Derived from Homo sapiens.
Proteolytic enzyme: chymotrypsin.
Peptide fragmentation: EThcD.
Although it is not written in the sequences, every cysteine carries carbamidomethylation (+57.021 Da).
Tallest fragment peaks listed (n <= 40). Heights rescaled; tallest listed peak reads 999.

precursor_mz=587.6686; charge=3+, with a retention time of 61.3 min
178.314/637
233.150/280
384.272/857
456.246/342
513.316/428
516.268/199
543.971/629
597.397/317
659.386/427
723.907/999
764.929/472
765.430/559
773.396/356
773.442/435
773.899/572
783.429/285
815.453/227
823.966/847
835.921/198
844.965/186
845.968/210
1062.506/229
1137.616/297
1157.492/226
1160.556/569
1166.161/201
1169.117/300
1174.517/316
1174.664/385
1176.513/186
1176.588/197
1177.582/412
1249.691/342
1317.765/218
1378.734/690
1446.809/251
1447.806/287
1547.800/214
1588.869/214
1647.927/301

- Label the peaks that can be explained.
  y(2) = 233.150 | c(3) = 384.272 | c(4) = 513.316 | c(12)^2+ = 659.386 | c(13)^2+ = 723.907 | b(14)^2+ = 764.929 | b(14)^2+ 13C = 765.430 | c(14)^2+ = 773.442 | y(7) = 783.429 | b(15)^2+ = 815.453 | c(15)^2+ = 823.966 | y(11) = 1137.616 | z(12) = 1249.691 | c(12) = 1317.765 | z(13) = 1378.734 | c(13) = 1446.809 | c(13) 13C = 1447.806 | z(15) = 1588.869

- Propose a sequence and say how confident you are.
  RLPEKVPSAPPQEVTL [99%]

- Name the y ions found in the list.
  y2, y7 and y11.